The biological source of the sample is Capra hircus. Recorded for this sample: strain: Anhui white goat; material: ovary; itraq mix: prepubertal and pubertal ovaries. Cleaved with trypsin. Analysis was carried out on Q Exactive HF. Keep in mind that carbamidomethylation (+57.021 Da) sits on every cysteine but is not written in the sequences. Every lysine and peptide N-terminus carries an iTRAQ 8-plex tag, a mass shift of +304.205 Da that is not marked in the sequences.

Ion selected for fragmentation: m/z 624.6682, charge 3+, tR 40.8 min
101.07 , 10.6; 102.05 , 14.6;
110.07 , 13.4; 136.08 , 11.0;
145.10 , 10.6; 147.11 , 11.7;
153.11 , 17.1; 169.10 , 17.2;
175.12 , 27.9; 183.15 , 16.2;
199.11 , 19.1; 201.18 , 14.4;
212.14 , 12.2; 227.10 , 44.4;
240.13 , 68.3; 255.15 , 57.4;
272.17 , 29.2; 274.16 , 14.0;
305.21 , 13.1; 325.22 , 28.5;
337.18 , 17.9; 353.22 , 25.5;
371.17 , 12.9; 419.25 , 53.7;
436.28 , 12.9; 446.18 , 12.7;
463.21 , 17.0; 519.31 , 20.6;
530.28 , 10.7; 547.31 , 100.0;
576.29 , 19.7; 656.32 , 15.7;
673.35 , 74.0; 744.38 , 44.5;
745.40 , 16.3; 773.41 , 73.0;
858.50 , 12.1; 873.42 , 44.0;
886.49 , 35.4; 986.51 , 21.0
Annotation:
y1	175.12
y3	463.21
y4	576.29
y5	673.35
y5^2	337.18
y6	744.38
y7	873.42
y8	986.51
b1	419.25
b2	547.31
b4	773.41
b5	886.49
y3-NH3	446.18
y5-NH3	656.32
b2-NH3	530.28
a2	519.31
a5	858.50
int AP	169.10
int PE-CO	199.11
int PE	227.10
int PLC	371.17
immonium Q	101.07
immonium E	102.05
Top hit: NQPELIEAPLCQR (prob. 0.99)
Mods: only the fixed ones; Elemental formula: C73[13C]7H134N23[15N]O25S; Monoisotopic mass: 1870.9878 Da; Intensity explained: 66%; Bonds covered: 10 of 12; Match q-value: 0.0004; Precursor neutral mass: 1870.983 Da